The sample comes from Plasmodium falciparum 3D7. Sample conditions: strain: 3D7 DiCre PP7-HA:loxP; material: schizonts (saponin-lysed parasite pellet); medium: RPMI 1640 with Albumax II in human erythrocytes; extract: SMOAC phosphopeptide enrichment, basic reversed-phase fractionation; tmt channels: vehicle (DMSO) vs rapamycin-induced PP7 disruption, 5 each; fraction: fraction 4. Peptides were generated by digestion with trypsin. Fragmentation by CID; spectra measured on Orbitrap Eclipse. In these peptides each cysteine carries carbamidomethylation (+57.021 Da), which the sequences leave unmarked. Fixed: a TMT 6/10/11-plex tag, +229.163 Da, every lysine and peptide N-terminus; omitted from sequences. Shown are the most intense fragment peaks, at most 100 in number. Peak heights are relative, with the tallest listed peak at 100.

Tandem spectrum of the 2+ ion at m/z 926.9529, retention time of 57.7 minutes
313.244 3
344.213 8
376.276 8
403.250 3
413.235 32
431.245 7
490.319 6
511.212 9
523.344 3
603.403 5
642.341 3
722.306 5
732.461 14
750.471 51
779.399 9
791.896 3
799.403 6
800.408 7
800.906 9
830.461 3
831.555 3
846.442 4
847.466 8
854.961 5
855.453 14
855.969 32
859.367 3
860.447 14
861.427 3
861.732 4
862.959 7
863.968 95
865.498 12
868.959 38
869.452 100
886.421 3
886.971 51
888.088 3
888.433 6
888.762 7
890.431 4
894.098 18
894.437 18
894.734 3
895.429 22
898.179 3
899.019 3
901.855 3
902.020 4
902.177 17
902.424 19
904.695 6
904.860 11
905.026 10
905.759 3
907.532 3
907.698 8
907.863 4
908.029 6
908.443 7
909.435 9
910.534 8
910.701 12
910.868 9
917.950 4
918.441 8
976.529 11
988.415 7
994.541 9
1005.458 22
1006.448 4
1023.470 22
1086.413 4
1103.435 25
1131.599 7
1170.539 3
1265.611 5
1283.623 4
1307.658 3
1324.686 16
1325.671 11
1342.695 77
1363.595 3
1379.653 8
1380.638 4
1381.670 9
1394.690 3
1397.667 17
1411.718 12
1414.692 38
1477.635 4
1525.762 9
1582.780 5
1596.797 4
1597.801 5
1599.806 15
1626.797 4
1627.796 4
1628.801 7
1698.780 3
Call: NS(ph)PNHEDFLNK
Confidence in the match: 99%
Calculated monoisotopic mass: 1851.8922 Da
Precursor mass error: -0.5 ppm
Share of listed intensity explained: 32%
Bond coverage: 9 of 10
From protein: Uncharacterized protein (PF3D7_1241200, Q8I517)
Location: 444-454
Observed mass: 1851.891 Da
Order taken from the database: P3-N4
Identified fragments:
| m/z | ion |
|---|---|
| 344.213 | b1 |
| 376.276 | y1 |
| 413.235 | b2-H3PO4 |
| 490.319 | y2 |
| 511.212 | b2 |
| 603.403 | y3 |
| 722.306 | b4 |
| 732.461 | y4-H2O |
| 750.471 | y4 |
| 859.367 | b5 |
| 865.498 | y5 |
| 890.431 | b6-H3PO4 |
| 917.950 | precursor-H2O^2 |
| 918.441 | precursor-NH3^2 |
| 976.529 | y6-H2O |
| 988.415 | b6 |
| 994.541 | y6 |
| 1005.458 | b7-H3PO4 |
| 1086.413 | b7-NH3 |
| 1103.435 | b7 |
| 1131.599 | y7 |
| 1265.611 | b9-H3PO4 |
| 1324.686 | y9-H2O |
| 1325.671 | y9-NH3 |
| 1342.695 | y9 |
| 1363.595 | b9 |
| 1379.653 | b10-H3PO4 |
| 1411.718 | y10-H3PO4 |
| 1477.635 | b10 |